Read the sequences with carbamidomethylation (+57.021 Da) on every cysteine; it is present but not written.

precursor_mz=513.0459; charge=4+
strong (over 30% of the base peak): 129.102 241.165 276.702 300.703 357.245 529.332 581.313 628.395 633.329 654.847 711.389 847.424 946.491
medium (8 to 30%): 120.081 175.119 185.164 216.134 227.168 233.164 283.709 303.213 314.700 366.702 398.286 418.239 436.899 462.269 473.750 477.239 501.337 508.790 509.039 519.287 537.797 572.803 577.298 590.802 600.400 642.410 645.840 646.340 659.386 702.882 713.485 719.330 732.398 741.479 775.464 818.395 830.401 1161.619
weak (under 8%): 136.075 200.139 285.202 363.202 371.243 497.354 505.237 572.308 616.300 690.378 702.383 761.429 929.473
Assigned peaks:
654.847: y11++
628.395: b5
847.424: y7
129.102: y1-H2O
581.313: y10++
946.491: y8
711.389: y12++
633.329: y5
529.332: b4
600.400: a5
732.398: y6
519.287: y4
120.081: imm(F)
303.213: y2
537.797: y9++
216.134: internal SK
646.340: y11-NH3++
741.479: b6
314.700: b5++
645.840: y11-H2O++
659.386: b11++
366.702: y6++
398.286: b3
462.269: internal FSKV
473.750: y8++
509.039: precursor-NH3++++ iso1
702.882: y12-H2O++ iso1
418.239: y3
436.899: y11+++
830.401: y7-NH3
572.803: y10-NH3++
713.485: a6
1161.619: y10
508.790: precursor-NH3++++
616.300: y5-NH3
572.308: y10-H2O++
371.243: b6++
363.202: internal FSK
702.383: y12-H2O++
929.473: y8-NH3
285.202: b2
Sequence: RKLMVIFSKVDVNTDRK - high, 99%
Mods: none; Calculated monoisotopic mass: 2048.1565 Da; Precursor error: -1.0 ppm; Cleavages seen: 14 of 16; Protein match: 45 kDa calcium-binding protein (SDF4, Q9BRK5); Location: 101-117; Observed mass: 2048.154 Da; Residues the ladder does not order: R1-K2, R16-K17

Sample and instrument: The sample comes from Homo sapiens. Digestion: trypsin. Peptides were fragmented with HCD.